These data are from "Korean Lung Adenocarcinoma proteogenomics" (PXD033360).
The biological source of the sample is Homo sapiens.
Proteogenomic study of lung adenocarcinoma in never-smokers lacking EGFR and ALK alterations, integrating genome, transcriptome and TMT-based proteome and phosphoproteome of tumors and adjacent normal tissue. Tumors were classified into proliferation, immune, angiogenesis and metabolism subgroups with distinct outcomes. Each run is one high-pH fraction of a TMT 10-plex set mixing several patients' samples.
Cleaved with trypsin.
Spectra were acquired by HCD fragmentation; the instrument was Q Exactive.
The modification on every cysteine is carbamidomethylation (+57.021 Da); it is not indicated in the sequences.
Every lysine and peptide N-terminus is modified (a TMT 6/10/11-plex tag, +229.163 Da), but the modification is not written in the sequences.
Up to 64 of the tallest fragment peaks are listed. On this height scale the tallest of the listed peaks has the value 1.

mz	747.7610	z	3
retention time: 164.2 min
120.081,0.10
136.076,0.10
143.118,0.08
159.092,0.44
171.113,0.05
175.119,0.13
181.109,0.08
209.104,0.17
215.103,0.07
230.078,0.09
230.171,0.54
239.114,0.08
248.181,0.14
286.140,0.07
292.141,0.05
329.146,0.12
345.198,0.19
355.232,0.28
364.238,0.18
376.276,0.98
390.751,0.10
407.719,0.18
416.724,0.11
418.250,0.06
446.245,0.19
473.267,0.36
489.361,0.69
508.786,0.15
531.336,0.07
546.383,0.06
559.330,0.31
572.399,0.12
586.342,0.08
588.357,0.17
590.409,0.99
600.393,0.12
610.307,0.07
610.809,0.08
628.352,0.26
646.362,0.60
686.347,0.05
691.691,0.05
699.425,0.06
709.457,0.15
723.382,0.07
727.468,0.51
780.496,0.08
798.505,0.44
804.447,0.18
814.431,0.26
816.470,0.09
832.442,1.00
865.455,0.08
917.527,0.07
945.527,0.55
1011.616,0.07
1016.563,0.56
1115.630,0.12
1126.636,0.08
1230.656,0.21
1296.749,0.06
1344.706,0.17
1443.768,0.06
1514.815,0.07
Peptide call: DTLSWLAVDNVAHTIK - secure, 99%
Mods: only the fixed ones; Calculated monoisotopic mass: 2240.2571 Da; Cleavages seen: 15 of 15; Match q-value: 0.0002; Organism: Homo sapiens; Observed mass: 2240.261 Da
Marked peaks:
120.081,0.10 = unknown
136.076,0.10 = unknown
143.118,0.08 = int(AV-CO)
159.092,0.44 = imm. W
171.113,0.05 = int(AV)
175.119,0.13 = unknown
181.109,0.08 = int(AH-CO)
209.104,0.17 = int(AH)
215.103,0.07 = int(VD)
230.078,0.09 = int(DN)
230.171,0.54 = tag ion
239.114,0.08 = int(HT)
248.181,0.14 = unknown
286.140,0.07 = int(AVD)
292.141,0.05 = unknown
329.146,0.12 = int(VDN)
345.198,0.19 = b_1
355.232,0.28 = y_4-H2O++
364.238,0.18 = y_4++
376.276,0.98 = y_1
390.751,0.10 = y_5-H2O++
407.719,0.18 = unknown
416.724,0.11 = unknown
418.250,0.06 = a_2
446.245,0.19 = b_2
473.267,0.36 = unknown
489.361,0.69 = y_2
508.786,0.15 = unknown
531.336,0.07 = a_3
546.383,0.06 = unknown
559.330,0.31 = b_3
572.399,0.12 = y_3-H2O
586.342,0.08 = unknown
588.357,0.17 = unknown
590.409,0.99 = y_3
600.393,0.12 = unknown
610.307,0.07 = unknown
610.809,0.08 = unknown
628.352,0.26 = b_4-H2O
646.362,0.60 = b_4
686.347,0.05 = unknown
691.691,0.05 = unknown
699.425,0.06 = unknown
709.457,0.15 = y_4-H2O
723.382,0.07 = unknown
727.468,0.51 = y_4
780.496,0.08 = y_5-H2O
798.505,0.44 = y_5
804.447,0.18 = a_5
814.431,0.26 = b_5-H2O
816.470,0.09 = unknown
832.442,1.00 = b_5
865.455,0.08 = unknown
917.527,0.07 = a_6
945.527,0.55 = b_6
1011.616,0.07 = y_7
1016.563,0.56 = b_7
1115.630,0.12 = b_8
1126.636,0.08 = y_8
1230.656,0.21 = b_9
1296.749,0.06 = y_10
1344.706,0.17 = b_10
1443.768,0.06 = b_11
1514.815,0.07 = b_12